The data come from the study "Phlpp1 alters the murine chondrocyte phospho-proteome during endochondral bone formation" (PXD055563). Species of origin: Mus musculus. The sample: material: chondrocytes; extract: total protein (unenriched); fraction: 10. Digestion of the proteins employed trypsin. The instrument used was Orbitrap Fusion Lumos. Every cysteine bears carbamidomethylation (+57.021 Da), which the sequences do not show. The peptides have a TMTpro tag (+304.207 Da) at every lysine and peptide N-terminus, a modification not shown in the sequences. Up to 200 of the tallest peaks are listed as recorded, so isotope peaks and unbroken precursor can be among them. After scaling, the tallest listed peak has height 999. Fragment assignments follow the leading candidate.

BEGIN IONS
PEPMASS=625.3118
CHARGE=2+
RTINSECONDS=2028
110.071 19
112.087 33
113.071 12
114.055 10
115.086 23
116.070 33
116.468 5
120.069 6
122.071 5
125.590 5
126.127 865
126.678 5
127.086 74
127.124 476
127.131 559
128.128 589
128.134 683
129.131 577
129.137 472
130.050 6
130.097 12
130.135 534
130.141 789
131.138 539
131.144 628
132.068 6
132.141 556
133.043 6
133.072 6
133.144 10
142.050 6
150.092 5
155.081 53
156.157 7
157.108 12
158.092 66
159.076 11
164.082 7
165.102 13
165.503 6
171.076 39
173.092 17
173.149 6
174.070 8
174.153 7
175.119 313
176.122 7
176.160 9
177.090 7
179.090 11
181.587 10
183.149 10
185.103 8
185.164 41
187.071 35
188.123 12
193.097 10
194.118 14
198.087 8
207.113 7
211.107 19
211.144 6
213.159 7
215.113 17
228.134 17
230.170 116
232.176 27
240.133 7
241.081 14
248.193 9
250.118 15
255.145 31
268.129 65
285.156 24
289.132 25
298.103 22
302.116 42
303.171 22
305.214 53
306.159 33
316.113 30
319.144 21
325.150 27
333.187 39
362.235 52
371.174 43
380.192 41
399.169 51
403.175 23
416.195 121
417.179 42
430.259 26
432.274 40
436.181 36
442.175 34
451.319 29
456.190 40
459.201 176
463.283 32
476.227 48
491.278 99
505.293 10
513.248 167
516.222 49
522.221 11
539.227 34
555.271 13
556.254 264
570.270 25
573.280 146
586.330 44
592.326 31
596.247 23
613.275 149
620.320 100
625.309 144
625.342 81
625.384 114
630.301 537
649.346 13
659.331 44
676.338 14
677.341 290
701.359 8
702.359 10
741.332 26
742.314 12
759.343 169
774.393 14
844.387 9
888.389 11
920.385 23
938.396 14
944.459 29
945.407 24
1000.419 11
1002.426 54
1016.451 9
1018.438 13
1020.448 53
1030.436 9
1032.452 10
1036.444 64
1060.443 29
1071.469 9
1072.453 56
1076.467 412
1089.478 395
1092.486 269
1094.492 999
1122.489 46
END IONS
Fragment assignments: 175.119 is y1 +R, 306.159 is y2 +M, 476.227 is y4 +P(+15.99)G, 573.280 is y5 +P, 630.301 is y6 +G, 759.343 is y7 +E, 888.389 is y8 +E, 362.235 is b1 +G, 491.278 is b2 +E, 620.320 is b3 +E, 677.341 is b4 +G, 774.393 is b5 +P, 944.459 is b7 +P(+15.99)G, 157.108 is y1-H2O, 158.092 is y1-NH3, 289.132 is y2-NH3, 459.201 is y4-NH3, 556.254 is y5-NH3, 613.275 is y6-NH3, 741.332 is y7-H2O, 742.314 is y7-NH3, 371.174 is y7-H2O(2+), 436.181 is y8-NH3(2+), 659.331 is b4-H2O, 463.283 is a2, 592.326 is a3, 649.346 is a4, 625.309 is precursor(2+), 268.129 is internal-GPP(+15.99), 298.103 is internal-EEG-H2O, 302.116 is internal-P(+15.99)GM, 316.113 is internal-EEG, 325.150 is internal-GPP(+15.99)G, 399.169 is internal-PP(+15.99)GM, 112.087 is imm R-NH3, 305.214 is cleaved tag, 126.127 is tag reporter, 127.124 is tag reporter, 127.131 is tag reporter, 128.128 is tag reporter, 128.134 is tag reporter, 129.131 is tag reporter, 129.137 is tag reporter, 130.135 is tag reporter, 130.141 is tag reporter, 131.138 is tag reporter, 131.144 is tag reporter, 132.141 is tag reporter, 133.144 is tag reporter, 176.122 is y1+i
Peptide call: GEEGPP(+15.99)GMR
Certainty: likely, 80%
Other possibilities: GEEGPPGM(+15.99)R, long shot, 20%
Source protein: Collagen alpha-1(XVI) chain (Col16a1, Q8BLX7)